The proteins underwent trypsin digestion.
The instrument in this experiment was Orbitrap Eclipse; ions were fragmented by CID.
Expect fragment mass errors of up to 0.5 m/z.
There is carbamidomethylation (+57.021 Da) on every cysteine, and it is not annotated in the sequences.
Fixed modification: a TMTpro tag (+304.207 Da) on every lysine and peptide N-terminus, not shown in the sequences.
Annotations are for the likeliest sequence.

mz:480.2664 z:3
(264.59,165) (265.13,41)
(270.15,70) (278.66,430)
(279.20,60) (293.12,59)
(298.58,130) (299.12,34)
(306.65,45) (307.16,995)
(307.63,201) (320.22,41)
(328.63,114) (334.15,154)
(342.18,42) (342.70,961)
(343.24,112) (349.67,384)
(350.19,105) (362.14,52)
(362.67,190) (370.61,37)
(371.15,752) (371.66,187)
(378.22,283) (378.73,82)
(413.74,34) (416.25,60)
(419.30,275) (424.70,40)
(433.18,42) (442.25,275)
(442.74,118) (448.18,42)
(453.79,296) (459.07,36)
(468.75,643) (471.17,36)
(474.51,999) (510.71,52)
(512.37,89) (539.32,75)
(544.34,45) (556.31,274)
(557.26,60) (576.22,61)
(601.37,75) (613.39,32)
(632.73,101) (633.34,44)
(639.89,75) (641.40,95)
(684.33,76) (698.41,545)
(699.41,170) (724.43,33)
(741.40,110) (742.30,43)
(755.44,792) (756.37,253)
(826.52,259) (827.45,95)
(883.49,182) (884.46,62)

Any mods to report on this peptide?
No, none to report.

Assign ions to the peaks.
[(278.66, "b2++"), (307.16, "b3++"), (342.70, "b4++"), (349.67, "y6++"), (362.67, "b5-NH3++ or b5-H2O++"), (371.15, "b5++"), (378.22, "y7++"), (413.74, "y8++"), (416.25, "y3"), (419.30, "b1"), (442.25, "y9++"), (474.51, "p-H2O+++"), (510.71, "y10++"), (512.37, "b8++"), (539.32, "b2-NH3"), (544.34, "y4"), (556.31, "b2"), (557.26, "b2 iso1"), (601.37, "y5"), (613.39, "b3"), (632.73, "b10++"), (684.33, "b4"), (698.41, "y6"), (699.41, "y6 iso1"), (724.43, "b5-NH3"), (741.40, "b5"), (742.30, "b5 iso1"), (755.44, "y7"), (756.37, "y7 iso1"), (826.52, "y8"), (827.45, "y8 iso1"), (883.49, "y9"), (884.46, "y9 iso1")]

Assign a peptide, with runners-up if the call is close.
NHGAGPGQQLR 99%

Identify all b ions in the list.
b1, b2, b3, b4, b5, b8 and b10.

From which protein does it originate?
Putative DeoR-family transcriptional regulator (KY5_5053, A0A291QED3), residues 279 to 289.

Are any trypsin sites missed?
No.

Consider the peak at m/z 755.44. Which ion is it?
m/z 755.44 is labelled y7, which refers to the last 7 residues (GPGQQLR), charge 1+.